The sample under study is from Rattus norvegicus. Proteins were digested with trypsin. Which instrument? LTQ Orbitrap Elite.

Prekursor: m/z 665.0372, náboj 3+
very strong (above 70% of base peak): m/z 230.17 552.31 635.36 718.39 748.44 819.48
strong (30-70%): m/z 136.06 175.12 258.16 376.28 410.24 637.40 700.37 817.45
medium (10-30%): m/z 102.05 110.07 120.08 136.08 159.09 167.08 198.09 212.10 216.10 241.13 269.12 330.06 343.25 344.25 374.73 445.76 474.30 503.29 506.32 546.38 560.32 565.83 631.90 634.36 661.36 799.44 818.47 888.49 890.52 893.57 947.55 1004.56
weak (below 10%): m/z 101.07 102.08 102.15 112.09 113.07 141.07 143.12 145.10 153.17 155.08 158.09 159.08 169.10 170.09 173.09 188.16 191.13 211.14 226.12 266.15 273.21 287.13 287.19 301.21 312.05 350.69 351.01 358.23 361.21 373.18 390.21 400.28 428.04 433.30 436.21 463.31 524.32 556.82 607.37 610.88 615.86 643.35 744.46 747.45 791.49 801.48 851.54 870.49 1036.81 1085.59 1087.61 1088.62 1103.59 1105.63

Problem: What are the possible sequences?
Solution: (tmt)-IYELAAGGTAVGTGLNTR [0.99]

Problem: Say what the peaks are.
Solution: 718.39 -> y7, 748.44 -> b4, 819.48 -> b5, 230.17 -> intact tag, 635.36 -> b3, 817.45 -> y8, 258.16 -> y2-H2O, 700.37 -> y7-H2O, 175.12 -> y1, 890.52 -> b6, 198.09 -> internal NT-H2O, 343.25 -> b1, 136.08 -> immonium Y, 661.36 -> y6, 888.49 -> y9, 799.44 -> y8-H2O, 1004.56 -> b8, 947.55 -> b7, 216.10 -> internal NT, 560.32 -> y5, 102.05 -> immonium E, 503.29 -> y4, 506.32 -> b2, 141.07 -> internal GT-H2O, 643.35 -> y6-H2O, 159.08 -> internal GT, 158.09 -> y1-NH3, 112.09 -> immonium R-NH3, 155.08 -> internal TA-H2O, 145.10 -> internal TA-CO, 870.49 -> y9-H2O, 373.18 -> y3-NH3, 607.37 -> a3, 390.21 -> y3, 791.49 -> a5, 287.13 -> internal AGGT, 173.09 -> internal TA, 350.69 -> y7-H2O^2